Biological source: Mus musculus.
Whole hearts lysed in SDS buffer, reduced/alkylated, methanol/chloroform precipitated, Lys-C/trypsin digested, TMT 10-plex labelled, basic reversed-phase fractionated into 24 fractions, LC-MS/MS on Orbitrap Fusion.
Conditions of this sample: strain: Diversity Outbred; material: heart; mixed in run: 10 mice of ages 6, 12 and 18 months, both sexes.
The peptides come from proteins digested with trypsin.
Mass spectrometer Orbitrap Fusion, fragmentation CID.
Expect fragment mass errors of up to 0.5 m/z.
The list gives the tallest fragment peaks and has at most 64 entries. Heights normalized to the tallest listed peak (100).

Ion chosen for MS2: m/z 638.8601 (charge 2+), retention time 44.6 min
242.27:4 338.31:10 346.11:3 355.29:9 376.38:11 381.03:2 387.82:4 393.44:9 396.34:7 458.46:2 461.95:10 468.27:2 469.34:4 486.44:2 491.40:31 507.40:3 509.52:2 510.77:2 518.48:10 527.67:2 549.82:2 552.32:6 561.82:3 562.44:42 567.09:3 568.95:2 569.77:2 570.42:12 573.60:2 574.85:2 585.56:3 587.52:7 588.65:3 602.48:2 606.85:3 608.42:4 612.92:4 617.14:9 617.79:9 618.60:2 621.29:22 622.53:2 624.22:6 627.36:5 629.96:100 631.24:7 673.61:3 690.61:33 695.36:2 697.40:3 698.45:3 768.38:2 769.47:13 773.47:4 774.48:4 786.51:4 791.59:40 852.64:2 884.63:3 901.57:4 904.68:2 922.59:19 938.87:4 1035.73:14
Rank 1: QLLMTQADK[TMT6plex], probability 99%
Modifications: a TMT 6/10/11-plex tag on K9
Molecular formula: C52[13C]4H98N13[15N]O17S
Monoisotopic mass: 1275.7060 Da
Precursor error: -0.2 ppm
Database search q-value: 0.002
Protein: Myosin regulatory light chain 2, atrial isoform (Myl7, Q9QVP4)
Position in protein: 129-137
Precursor neutral mass: 1275.706 Da
Order not fixed by the main ion series: Q1-L2
Labelled peaks: 376.38 y(1); 491.40 y(2); 562.44 y(3); 690.61 y(4); 791.59 y(5); 396.34 y(5)++; 922.59 y(6); 461.95 y(6)++; 1035.73 y(7); 518.48 y(7)++; 242.27 b(2); 355.29 b(3); 486.44 b(4); 587.52 b(5); 786.51 b(7); 901.57 b(8); 773.47 y(5)-H2O; 774.48 y(5)-NH3; 338.31 b(3)-NH3; 468.27 b(4)-H2O; 469.34 b(4)-NH3; 570.42 b(5)-NH3; 697.40 b(6)-H2O; 698.45 b(6)-NH3; 769.47 b(7)-NH3; 629.96 precursor-H2O++; 588.65 b(5) iso1